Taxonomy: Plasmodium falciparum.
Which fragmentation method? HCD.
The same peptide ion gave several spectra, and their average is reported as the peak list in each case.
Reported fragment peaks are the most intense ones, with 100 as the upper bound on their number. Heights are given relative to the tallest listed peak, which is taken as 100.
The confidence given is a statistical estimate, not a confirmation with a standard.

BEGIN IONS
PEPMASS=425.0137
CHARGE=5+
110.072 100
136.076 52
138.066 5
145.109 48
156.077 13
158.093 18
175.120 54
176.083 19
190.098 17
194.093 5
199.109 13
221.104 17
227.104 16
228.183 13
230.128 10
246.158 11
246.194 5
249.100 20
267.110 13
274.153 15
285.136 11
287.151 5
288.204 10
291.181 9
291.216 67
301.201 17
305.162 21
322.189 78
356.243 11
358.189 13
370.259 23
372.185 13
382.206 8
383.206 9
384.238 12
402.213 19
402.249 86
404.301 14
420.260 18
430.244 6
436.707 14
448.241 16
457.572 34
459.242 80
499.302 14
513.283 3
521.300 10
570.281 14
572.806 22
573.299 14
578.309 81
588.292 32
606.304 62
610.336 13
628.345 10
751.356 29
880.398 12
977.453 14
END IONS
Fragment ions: 110.072 (imm H) | 402.249 (int. EK(itraq4)) | 578.309 (a4) | 322.189 (y2) | 606.304 (b4) | 175.120 (y1) | 136.076 (imm Y) | 145.109 (cleaved tag) | 457.572 (b9^3) | 588.292 (y4) | 751.356 (y5) | 370.259 (int. K(itraq4)P) | 572.806 (b7^2) | 305.162 (y2-NH3) | 249.100 (int. HE-H2O) | 402.213 (b2) | 158.093 (y1-NH3) | 227.104 (int. PE) | 274.153 (b1) | 570.281 (y4-H2O) | 499.302 (int. EK(itraq4)P) | 977.453 (y7) | 573.299 (b7^2+i) | 436.707 (b6^2) | 267.110 (int. HE) | 372.185 (b5^2) | 199.109 (int. PE-CO) | 384.238 (int. EK(itraq4)-H2O) | 880.398 (y6) | 285.136 (int. FH) | 246.158 (a1) | 628.345 (int. EK(itraq4)PE) | 230.128 (y3^2) | 382.206 (b7^3)
ID: (itraq4)-EQGFHEK(itraq4)PEYEHFR, 0.99
Molecular formula: C91[13C]6H137N25[15N]2O27 | Theoretical neutral mass: 2120.0319 Da | Explained intensity: 72% | Order taken from the database: G3-F4